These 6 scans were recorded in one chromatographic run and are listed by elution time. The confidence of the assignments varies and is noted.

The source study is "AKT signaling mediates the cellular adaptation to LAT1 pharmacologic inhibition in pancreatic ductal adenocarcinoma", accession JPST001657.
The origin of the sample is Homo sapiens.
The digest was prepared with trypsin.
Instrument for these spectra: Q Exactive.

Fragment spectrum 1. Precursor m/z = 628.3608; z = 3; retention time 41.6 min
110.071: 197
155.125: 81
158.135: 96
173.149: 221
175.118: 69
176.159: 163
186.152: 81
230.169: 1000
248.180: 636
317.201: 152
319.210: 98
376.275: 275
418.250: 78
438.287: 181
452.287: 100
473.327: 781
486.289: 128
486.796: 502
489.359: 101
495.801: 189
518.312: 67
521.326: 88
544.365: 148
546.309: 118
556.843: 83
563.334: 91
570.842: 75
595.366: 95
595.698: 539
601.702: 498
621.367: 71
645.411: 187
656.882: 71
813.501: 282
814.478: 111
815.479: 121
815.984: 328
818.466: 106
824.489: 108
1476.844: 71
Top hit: (tmt)-STQK(tmt)S(ph)PATAPK(tmt)
Conf.: confident, 99%
Not ruled out: -
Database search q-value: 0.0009
Organism: Homo sapiens
Fragment ions: 230.169: intact tag; 317.201: b1; 376.275: y1; 418.250: b2; 452.287: b4^2; 473.327: y2; 486.796: b5-H3PO4^2; 518.312: a3; 544.365: y3; 546.309: b3; 570.842: b7-H3PO4^2; 595.698: precursor-H3PO4^3; 621.367: b8-H3PO4^2; 645.411: y4; 656.882: b9-H3PO4^2; 813.501: y6

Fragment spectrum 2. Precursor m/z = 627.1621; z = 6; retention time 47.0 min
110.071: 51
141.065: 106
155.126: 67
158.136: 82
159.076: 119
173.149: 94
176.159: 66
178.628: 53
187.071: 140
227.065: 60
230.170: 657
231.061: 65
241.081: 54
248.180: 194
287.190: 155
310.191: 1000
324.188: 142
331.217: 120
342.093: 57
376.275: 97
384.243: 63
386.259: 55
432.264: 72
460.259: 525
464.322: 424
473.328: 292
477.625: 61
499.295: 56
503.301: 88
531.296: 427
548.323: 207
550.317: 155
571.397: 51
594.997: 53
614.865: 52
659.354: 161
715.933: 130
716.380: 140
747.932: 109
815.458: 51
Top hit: (tmt)-TEAQGEEDDAEGQDQDK(tmt)K(tmt)S(ph)PK(tmt)PK(tmt) via the M+2 peak
Conf.: likely, 80%
Not ruled out: other (unlikely, 20%)
Fragment ions: 230.170: intact tag; 331.217: b1; 376.275: y1; 432.264: a2; 460.259: b2; 464.322: y4^2; 473.328: y2; 503.301: a3; 531.296: b3; 659.354: b4; 716.380: b5

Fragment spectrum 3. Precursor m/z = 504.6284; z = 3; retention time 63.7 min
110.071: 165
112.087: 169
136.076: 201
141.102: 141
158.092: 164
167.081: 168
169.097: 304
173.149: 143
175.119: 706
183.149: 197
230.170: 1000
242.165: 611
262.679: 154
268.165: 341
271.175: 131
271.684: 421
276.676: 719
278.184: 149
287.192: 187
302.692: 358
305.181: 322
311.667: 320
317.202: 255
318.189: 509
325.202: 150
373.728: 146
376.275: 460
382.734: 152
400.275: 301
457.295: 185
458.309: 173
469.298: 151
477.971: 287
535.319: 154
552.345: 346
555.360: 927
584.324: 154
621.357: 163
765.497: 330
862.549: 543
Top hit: (tmt)-PRS(ph)PPLPAVIR
Conf.: confident, 99%
Not ruled out: -
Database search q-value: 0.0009
Organism: Homo sapiens
Fragment ions: 112.087: immonium R-NH3; 141.102: int. PA-CO; 158.092: y1-NH3; 169.097: int. PA; 175.119: y1; 230.170: intact tag; 242.165: b2^2; 268.165: int. PAV; 271.175: y2-NH3; 276.676: b3-H3PO4^2; 278.184: y5^2; 325.202: b4-H3PO4^2; 373.728: b5-H3PO4^2; 458.309: y4; 552.345: b3-H3PO4; 555.360: y5; 584.324: y10-H2O^2; 765.497: y7; 862.549: y8

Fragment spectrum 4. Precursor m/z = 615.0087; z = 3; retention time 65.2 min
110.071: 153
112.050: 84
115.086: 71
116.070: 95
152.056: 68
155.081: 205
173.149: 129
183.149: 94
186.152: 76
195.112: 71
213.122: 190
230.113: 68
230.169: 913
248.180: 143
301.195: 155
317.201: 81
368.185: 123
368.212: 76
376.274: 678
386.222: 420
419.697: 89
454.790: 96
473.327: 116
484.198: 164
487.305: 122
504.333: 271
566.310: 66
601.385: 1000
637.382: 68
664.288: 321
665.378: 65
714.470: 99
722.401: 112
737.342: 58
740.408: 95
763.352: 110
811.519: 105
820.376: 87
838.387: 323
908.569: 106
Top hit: (tmt)-SS(ph)PTVGPPPLPQK(tmt)
Conf.: confident, 98%
Not ruled out: -
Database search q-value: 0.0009
Organism: Homo sapiens
Fragment ions: 155.081: int. GP; 195.112: int. PP; 230.169: intact tag; 301.195: y3^2; 317.201: b1; 376.274: y1; 386.222: b2-H3PO4; 454.790: y6^2; 484.198: b2; 487.305: y2-NH3; 504.333: y2; 601.385: y3; 664.288: b4-H2O; 714.470: y4; 740.408: b6-H3PO4; 763.352: b5-H2O; 811.519: y5; 820.376: b6-H2O; 838.387: b6; 908.569: y6

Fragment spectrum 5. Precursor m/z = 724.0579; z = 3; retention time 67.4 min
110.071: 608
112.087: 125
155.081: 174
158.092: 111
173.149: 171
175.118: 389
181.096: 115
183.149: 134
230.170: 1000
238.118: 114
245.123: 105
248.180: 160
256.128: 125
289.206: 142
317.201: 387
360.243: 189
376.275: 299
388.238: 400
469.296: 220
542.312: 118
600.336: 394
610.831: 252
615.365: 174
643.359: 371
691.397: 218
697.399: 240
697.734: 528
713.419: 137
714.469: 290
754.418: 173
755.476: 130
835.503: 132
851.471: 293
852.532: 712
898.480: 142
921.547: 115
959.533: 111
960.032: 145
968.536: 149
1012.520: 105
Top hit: (tmt)-SAPGTPGTPRS(ph)PPLGLISR
Conf.: confident, 98%
Not ruled out: -
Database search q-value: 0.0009
Organism: Homo sapiens
Fragment ions: 112.087: immonium R-NH3; 158.092: y1-NH3; 175.118: y1; 230.170: intact tag; 238.118: int. PGT-H2O; 245.123: y2-NH3; 256.128: int. PGT; 289.206: a1; 317.201: b1; 360.243: a2; 388.238: b2; 542.312: b4; 610.831: b11-H3PO4^2; 615.365: a5; 643.359: b5; 691.397: precursor-H3PO4^3; 755.476: y7; 835.503: y8-NH3; 852.532: y8; 898.480: b8; 921.547: y9-H3PO4

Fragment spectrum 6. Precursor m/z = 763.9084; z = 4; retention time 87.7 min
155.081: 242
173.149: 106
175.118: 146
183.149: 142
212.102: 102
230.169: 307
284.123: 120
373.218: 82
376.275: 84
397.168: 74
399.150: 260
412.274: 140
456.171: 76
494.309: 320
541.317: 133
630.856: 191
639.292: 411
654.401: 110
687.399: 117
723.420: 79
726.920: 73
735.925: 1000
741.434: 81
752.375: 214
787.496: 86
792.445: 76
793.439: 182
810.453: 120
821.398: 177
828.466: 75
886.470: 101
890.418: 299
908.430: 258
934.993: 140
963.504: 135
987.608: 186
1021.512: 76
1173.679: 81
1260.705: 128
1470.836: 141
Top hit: (tmt)-LS(ph)EFNQSEK(tmt)IFSLTPNIVYQR via the M+1 peak
Conf.: possible, 45%
Not ruled out: other (possible, 55%)
Fragment ions: 175.118: y1; 230.169: intact tag; 412.274: b2-H3PO4; 541.317: b3-H3PO4; 639.292: b3; 792.445: y6